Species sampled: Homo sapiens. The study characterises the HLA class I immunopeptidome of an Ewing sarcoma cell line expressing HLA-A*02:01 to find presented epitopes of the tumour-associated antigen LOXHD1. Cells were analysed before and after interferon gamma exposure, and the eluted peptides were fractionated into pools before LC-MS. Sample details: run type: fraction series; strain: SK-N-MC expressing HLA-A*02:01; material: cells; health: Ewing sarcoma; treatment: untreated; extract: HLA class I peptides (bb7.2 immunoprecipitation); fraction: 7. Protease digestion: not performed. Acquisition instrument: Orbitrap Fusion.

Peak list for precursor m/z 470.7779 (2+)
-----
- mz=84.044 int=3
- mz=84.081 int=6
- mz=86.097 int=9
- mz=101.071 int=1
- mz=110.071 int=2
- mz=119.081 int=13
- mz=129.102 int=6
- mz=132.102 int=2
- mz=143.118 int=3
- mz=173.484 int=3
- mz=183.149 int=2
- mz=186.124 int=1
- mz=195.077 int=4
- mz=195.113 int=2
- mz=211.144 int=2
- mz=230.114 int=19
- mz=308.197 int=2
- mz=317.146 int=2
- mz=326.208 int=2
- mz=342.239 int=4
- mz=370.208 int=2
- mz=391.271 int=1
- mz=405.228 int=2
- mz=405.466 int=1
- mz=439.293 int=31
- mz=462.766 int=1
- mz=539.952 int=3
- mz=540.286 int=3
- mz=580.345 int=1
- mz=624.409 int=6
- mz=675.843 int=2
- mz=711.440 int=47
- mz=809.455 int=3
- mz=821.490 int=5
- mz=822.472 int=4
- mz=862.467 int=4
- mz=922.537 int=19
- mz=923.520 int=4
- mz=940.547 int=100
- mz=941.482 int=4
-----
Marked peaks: y(1) +L 132.102, y(3) +PL 342.239, y(4) +P 439.293, y(6) +GK 624.409, y(7) +S 711.440, b(2) +TQ 230.114, b(3) +S 317.146, b(8) 809.455, b(8)++ 405.228, y(8)-H2O 821.490, y(8)-NH3 822.472, p 940.547, internal PL-CO 183.149, internal GK 186.124, internal PP 195.113, internal PL 211.144, internal PPL 308.197, internal SGKP 370.208, immonium Q-NH3 84.044, immonium K-NH3 84.081, immonium L/I 86.097, immonium Q 101.071
Proposed sequence: TQSGKPPLL, 0.99
Modified residues: none
Monoisotopic mass: 939.5389 Da
Precursor error: +2.5 ppm
Matched intensity: 77%
Bonds covered: 5 of 8
Taxon: Homo sapiens
Observed mass: 939.541 Da
Residues the ladder does not order: T1-Q2, G4-K5, P7-L8